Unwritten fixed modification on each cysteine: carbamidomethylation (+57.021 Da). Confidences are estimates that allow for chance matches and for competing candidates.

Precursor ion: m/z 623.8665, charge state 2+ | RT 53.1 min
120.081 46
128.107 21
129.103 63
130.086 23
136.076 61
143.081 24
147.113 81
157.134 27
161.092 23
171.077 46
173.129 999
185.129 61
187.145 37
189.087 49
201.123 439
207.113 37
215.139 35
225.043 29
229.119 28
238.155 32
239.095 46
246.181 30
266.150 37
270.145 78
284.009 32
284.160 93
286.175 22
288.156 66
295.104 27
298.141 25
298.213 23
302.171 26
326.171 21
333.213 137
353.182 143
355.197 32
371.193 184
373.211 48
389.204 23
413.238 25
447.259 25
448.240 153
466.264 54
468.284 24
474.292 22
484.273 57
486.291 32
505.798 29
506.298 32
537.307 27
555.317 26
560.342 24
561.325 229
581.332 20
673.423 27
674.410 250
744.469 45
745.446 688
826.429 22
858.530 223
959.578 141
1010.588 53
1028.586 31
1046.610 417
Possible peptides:
1. SLSTIAILN(deam)SVK, near certain
PTMs: deamidation on N9
Intensity explained: 82%
Cleavages seen: 10 of 11
Protein: Condensin-2 complex subunit D3 (NCAPD3, P42695)
Position in protein: 1348-1359
Neutral mass: 1245.718 Da
Fragment ions: 129.103 is y1-H2O+; 130.086 is y1-NH3+; 147.113 is y1+; 157.134 is int IA-CO; 161.092 is int ST-CO; 171.077 is int ST-H2O; 173.129 is a2+; 185.129 is int IA; 187.145 is int TI-CO; 189.087 is int ST; 201.123 is b2+; 215.139 is int TI; 229.119 is int LN(deam); 246.181 is y2+; 270.145 is b3-H2O+; 284.160 is int LST-H2O; 286.175 is int TIA; 288.156 is b3+; 298.213 is int IAI; 302.171 is int LST; 333.213 is y3+; 371.193 is b4-H2O+; 373.211 is int STIA; 389.204 is b4+; 413.238 is int AILN(deam); 448.240 is y4+; 484.273 is b5-H2O+; 555.317 is b6-H2O+; 561.325 is y5+; 674.410 is y6+; 745.446 is y7+; 858.530 is y8+; 959.578 is y9+; 1046.610 is y10+

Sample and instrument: Taxonomy: Homo sapiens. The spectra were recorded with HCD fragmentation.